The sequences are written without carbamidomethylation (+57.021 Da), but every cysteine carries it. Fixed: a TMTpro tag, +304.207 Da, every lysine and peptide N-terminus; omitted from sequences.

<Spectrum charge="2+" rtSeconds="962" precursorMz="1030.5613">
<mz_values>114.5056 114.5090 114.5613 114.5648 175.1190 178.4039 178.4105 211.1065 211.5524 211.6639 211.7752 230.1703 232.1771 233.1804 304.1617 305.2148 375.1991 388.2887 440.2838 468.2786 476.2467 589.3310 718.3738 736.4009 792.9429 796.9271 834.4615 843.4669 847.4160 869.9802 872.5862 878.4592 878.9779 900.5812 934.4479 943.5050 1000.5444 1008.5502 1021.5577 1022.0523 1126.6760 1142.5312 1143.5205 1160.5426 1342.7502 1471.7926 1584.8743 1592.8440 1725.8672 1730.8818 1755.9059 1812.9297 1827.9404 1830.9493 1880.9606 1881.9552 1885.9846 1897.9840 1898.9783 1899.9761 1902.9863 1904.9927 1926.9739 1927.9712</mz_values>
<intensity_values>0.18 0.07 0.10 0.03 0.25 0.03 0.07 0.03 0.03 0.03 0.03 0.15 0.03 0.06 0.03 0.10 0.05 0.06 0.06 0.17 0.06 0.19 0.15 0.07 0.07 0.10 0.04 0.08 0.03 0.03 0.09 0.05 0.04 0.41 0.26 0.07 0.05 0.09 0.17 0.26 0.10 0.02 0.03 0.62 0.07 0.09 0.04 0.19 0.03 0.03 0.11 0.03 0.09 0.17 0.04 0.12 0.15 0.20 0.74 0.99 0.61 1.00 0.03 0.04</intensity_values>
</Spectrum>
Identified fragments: 1160.5426 = y10, 900.5812 = b2, 934.4479 = y8, 1022.0523 = precursor-NH3²⁺, 175.1190 = y1, 589.3310 = y5, 1592.8440 = y11, 1021.5577 = precursor-H2O²⁺, 468.2786 = b1, 718.3738 = y6, 796.9271 = y11²⁺, 305.2148 = whole tag, 1126.6760 = b4, 872.5862 = a2, 1471.7926 = b7, 843.4669 = b9²⁺, 736.4009 = b7²⁺, 1342.7502 = b6, 792.9429 = b8²⁺, 943.5050 = b11²⁺, 440.2838 = a1, 476.2467 = y4, 375.1991 = y3, 1584.8743 = b8, 834.4615 = b9-H2O²⁺, 878.9779 = b10²⁺, 847.4160 = y7, 304.1617 = y2, 869.9802 = b10-H2O²⁺, 1143.5205 = y10-NH3, 1142.5312 = y10-H2O
Call: YKPESEELTAER
Probability: 99%
Backbone bonds with an ion: 10 of 11 | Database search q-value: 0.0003 | Neutral mass: 2059.108 Da

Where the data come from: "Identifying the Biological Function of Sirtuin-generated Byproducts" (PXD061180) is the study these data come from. Origin (species): Homo sapiens. The study asks whether O-acetyl-ADP-ribose, a byproduct of sirtuin deacetylation, and related metabolites bind proteins. HCT116 cell lysates were treated with water or each metabolite, heated over a temperature gradient, and the soluble proteome was quantified in one TMTpro multiplex using a proteome integral solubility (PISA) assay. The runs are basic reversed-phase fractions of that single multiplex. Sample conditions: strain: HCT116; material: cell lysate; extract: soluble fraction after 48-58 °C heat gradient; multiplexed treatments: water control, O-acetyl-ADP-ribose, ADP-ribose, nicotinamide, NAD, AMP (1 mM each). Proteins were cut into peptides with trypsin. Fragmentation was carried out by HCD, with Orbitrap Fusion Lumos as the instrument.